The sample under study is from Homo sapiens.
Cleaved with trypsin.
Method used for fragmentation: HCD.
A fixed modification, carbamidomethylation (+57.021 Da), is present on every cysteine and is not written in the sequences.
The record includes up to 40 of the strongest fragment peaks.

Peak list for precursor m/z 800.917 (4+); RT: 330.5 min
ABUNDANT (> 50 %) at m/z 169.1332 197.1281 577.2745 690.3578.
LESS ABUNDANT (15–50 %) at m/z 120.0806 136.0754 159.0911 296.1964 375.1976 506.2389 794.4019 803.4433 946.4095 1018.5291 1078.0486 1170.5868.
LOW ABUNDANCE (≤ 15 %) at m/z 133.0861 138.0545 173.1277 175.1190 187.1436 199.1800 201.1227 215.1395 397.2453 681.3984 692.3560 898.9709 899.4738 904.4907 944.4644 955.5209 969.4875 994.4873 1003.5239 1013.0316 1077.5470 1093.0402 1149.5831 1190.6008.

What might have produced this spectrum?
PVVTLTSYWEDISHRLDAVNTLLAMAER, 99%

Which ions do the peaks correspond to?
- 169.1332: a2
- 197.1281: b2
- 690.3578: y6
- 577.2745: y5
- 136.0754: immonium Y
- 296.1964: b3
- 506.2389: y4
- 159.0911: immonium W
- 1078.0486: y19^2 isotope
- 1170.5868: y20^2
- 803.4433: y7
- 1018.5291: y9
- 375.1976: y3
- 187.1436: int(TL-CO)
- 1013.0316: y18^2
- 899.4738: y16^2 isotope
- 1077.5470: y19^2
- 175.1190: y1
- 397.2453: b4
- 904.4907: y8
- 215.1395: int(TL)
- 898.9709: y16^2
- 201.1227: int(VT)
- 955.5209: y17^2
- 1190.6008: b21-H2O^2
- 173.1277: int(VT-CO)

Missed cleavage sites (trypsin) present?
Missed sites: 1, after R15.

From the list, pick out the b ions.
b2, b3 and b4.

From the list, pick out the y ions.
y1, y3, y4, y5, y6, y7, y8, y9, y16, y17, y18, y19 and y20.